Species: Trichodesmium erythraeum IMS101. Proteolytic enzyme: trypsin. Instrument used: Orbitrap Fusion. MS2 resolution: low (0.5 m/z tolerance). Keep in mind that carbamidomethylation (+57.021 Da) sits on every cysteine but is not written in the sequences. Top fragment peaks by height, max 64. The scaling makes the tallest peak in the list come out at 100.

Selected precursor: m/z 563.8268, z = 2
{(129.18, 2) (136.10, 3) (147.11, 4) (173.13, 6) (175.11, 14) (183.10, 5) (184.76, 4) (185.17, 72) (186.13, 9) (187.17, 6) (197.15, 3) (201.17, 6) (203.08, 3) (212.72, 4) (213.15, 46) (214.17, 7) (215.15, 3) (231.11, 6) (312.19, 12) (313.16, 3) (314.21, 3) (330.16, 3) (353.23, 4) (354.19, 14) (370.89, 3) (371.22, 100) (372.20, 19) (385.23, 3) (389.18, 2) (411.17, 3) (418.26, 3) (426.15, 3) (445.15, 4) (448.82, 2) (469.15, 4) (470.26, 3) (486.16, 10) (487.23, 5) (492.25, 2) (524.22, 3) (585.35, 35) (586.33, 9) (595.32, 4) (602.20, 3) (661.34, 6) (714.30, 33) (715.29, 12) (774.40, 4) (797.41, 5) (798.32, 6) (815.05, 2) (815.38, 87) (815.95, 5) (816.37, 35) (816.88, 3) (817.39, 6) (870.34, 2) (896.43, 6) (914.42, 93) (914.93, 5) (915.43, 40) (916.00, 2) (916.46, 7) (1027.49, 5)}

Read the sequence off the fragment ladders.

Charge 2+ and m/z 563.8268 put the neutral mass of the precursor at 1125.639 Da.

The y ladder begins at 19.018 (water plus a proton) and is read from the C-terminus:
y1 175.11: +156.09 = R
y3 371.22: +196.11 = a gap consistent with P + V
y4 486.16: +114.94 = D
y5 585.35: +99.19 = V
y6 714.30: +128.95 = E
y7 815.38: +101.08 = T
y8 914.42: +99.04 = V
y9 1027.49: +113.07 = L/I
From the end of the y ladder to the whole peptide (MH+): 99.16 = V

Reading from the N-terminal end, the b series starts at a proton (1.007):
b2 213.15: +212.14 = a gap consistent with D + P, or L/I + V
b3 312.19: +99.04 = V

Putting the steps together: VLVTEVD{196.11}R. This is not a full sequence. Read L as L or I.

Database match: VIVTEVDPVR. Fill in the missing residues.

196.11 = PV (calculated 196.121)
Its calculated mass is 1125.639 Da, and the precursor gives 1125.639.

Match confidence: almost certain
Peaks accounted for:
175.11 y1
185.17 a2
213.15 b2
312.19 b3
353.23 y3-18
354.19 y3-17
371.22 y3
372.20 y3 isotope
385.23 a4
469.15 y4-17
486.16 y4
524.22 b5-18
585.35 y5
586.33 y5 isotope
714.30 y6
715.29 y6 isotope
797.41 y7-18
798.32 y7-17
815.38 y7
896.43 y8-18
914.42 y8
1027.49 y9